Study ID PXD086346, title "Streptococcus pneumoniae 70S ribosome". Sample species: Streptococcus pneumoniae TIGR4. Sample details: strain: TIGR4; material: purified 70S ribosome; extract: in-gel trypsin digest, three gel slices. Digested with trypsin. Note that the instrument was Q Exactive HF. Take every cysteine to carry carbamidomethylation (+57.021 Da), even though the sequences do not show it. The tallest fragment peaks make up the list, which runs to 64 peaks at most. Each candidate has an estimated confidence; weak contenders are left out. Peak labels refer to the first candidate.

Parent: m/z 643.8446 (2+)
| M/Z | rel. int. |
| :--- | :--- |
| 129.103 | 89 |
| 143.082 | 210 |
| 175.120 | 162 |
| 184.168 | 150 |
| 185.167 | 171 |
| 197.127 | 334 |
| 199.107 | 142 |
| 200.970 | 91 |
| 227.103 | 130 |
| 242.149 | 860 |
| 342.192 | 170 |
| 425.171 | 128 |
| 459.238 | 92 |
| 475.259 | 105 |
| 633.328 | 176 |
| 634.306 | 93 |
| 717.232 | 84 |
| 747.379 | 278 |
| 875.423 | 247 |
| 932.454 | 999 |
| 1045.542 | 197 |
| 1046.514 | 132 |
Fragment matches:
y1 +R 175.120
y4 +SNV 475.259
y6 +GT 633.328
y7 +N 747.379
y9 +GA 875.423
y10 +G 932.454
y11 +I 1045.542
b2 +AA 143.082
b3 +V 242.149
Candidate sequences:
  AAVIGGANGTSNVR 0.99
Monoisotopic mass: 1285.6739 Da
Precursor mass error: +0.6 ppm
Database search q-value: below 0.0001
Source protein: Nicotinate phosphoribosyltransferase (SP_1421, A0A0H2UQS6)
Location: 173-186
Organism: Streptococcus pneumoniae
Order not shown by the fragments: G6-A7, G9-T10, S11-V13